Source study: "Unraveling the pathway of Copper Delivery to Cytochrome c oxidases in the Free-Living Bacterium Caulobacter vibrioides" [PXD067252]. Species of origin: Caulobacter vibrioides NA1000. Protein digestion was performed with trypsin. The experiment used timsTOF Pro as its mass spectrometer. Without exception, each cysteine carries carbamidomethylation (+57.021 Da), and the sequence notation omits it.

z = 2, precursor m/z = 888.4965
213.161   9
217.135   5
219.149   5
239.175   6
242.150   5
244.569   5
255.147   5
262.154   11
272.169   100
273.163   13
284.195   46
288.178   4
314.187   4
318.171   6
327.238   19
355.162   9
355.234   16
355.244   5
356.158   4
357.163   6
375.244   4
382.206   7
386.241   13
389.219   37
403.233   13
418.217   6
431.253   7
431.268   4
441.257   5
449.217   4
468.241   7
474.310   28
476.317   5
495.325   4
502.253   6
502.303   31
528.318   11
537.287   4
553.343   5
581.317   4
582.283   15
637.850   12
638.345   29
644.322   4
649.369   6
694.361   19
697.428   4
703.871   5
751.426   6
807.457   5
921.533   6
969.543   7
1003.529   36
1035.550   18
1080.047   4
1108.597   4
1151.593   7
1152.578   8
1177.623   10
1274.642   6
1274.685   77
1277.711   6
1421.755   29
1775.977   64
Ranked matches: {"VLAAFPAADLIIHGDPR": "firm, 99%"}
Chemical formula: C82H130N22O22
Calculated mass: 1774.9730 Da
Species: Caulobacter vibrioides
Order taken from the database: V1-L2, D9-L10, I12-D15, P16-R17
Ion assignments: 272.169: y2; 694.361: y6; 807.457: y7; 1035.550: y9; 1177.623: y11; 1274.685: y12; 637.850: y12^2+; 1421.755: y13; 213.161: b2; 284.195: b3; 355.234: b4; 502.303: b5; 969.543: b10; 255.147: y2-NH3; 327.238: a4; 474.310: a5; 1775.977: parent; 355.162: internal-PAAD; 403.233: internal-LAAF